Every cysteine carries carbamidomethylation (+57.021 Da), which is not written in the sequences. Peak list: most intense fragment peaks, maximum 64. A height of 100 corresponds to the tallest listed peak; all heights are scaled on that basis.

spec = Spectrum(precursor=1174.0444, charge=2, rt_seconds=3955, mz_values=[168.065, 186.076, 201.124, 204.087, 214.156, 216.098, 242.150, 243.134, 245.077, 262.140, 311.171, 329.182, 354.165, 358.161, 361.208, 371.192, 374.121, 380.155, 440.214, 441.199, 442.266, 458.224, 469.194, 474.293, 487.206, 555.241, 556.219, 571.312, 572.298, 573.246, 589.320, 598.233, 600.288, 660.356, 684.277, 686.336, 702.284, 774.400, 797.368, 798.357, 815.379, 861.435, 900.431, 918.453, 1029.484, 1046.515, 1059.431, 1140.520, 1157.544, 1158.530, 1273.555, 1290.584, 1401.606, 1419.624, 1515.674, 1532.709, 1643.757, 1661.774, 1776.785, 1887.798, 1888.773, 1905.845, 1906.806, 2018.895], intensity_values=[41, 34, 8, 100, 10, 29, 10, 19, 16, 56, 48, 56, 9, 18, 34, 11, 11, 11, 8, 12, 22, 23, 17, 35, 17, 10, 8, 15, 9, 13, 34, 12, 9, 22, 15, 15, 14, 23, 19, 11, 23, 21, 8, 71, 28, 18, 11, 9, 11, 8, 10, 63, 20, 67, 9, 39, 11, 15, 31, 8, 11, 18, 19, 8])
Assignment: ISQLEDELEDEQGSNADLVDK 0.99
Chemical formula: C96H155N25O43; Monoisotopic mass: 2346.0711 Da; Precursor mass error: +1.4 ppm; Matched intensity: 71%; Cleavages seen: 17 of 20; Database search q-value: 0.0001; Protein's organism: Dreissena polymorpha; Measured neutral mass: 2346.074 Da
Fragment ions: b2 (201.124), int QL-CO (214.156), int SQ (216.098), int QL (242.150), int LE (243.134), int ED (245.077), y2 (262.140), b3-H2O (311.171), b3 (329.182), int LED (358.161), y3 (361.208), int QLE (371.192), int EDE (374.121), b4 (442.266), int SQLE (458.224), y4 (474.293), int LEDE (487.206), b5 (571.312), y5-NH3 (572.298), y5 (589.320), y6 (660.356), b6 (686.336), y7 (774.400), b7-H2O (797.368), b7-NH3 (798.357), b7 (815.379), y8 (861.435), y9 (918.453), y10-NH3 (1029.484), y10 (1046.515), y11-H2O (1157.544), y11-NH3 (1158.530), y12-NH3 (1273.555), y12 (1290.584), y13-H2O (1401.606), y13 (1419.624), y14-NH3 (1515.674), y14 (1532.709), y16 (1776.785), y17-H2O (1887.798), y18 (2018.895)

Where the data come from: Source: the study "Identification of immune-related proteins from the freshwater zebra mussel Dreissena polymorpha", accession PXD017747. The specimen is from Dreissena polymorpha. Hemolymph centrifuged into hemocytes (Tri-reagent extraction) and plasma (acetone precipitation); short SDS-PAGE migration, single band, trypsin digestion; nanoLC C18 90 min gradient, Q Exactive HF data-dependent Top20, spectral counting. Digestion protease: trypsin. Source instrument: Q Exactive HF.